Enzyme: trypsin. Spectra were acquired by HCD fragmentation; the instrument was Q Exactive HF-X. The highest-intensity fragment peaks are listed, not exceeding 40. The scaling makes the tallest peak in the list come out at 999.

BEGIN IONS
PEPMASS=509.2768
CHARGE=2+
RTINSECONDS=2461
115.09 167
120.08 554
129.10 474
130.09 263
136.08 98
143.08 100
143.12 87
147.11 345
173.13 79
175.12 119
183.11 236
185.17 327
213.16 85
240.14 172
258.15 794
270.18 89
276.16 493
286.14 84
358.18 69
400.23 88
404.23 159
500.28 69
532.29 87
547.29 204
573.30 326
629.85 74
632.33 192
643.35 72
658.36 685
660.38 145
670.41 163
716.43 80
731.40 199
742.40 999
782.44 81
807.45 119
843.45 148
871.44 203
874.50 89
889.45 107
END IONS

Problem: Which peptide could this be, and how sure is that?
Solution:
- (-17.03)-QVFIRDEK (firm)

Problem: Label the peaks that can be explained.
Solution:
147.11: y1
276.16: y2
547.29: y4
660.38: y5
807.45: y6
404.23: y6^2
358.18: b3
742.40: b6
871.44: b7
129.10: y1-18
130.09: y1-17
258.15: y2-18
643.35: y5-17
183.11: a2
843.45: a7
532.29: int(FIRD)
120.08: F immonium

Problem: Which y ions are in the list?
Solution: y1, y2, y4, y5 and y6.